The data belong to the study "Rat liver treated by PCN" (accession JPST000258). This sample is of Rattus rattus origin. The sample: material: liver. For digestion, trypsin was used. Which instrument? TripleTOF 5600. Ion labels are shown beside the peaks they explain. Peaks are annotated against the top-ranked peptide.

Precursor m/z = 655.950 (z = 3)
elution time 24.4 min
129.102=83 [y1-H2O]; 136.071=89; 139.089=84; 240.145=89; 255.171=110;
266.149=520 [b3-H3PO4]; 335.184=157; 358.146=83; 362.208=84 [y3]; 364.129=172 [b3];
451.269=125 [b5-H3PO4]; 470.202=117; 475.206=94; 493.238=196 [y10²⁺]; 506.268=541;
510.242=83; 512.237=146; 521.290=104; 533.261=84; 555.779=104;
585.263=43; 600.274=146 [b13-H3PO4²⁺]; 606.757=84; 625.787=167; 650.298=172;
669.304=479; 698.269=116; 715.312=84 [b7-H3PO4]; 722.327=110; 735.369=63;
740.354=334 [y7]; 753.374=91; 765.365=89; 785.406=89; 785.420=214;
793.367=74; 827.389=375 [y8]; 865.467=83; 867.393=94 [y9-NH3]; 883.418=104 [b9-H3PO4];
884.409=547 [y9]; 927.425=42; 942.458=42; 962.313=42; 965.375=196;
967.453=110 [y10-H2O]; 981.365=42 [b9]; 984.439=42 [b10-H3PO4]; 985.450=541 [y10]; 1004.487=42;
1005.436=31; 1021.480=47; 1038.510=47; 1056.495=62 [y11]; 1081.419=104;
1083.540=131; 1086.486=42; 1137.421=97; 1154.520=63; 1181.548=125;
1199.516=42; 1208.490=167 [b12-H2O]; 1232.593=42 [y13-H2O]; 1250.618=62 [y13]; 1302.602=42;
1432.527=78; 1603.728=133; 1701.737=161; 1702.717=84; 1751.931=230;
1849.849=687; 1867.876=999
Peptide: S[+79.9663]PVGKS[+79.9663]PPATGSAYGSSQK
Posterior probability: 99%
Calculated monoisotopic mass: 1964.8282 Da
Stretches of unproven order: S1-V3, G4-S6, A13-S16, S17-K19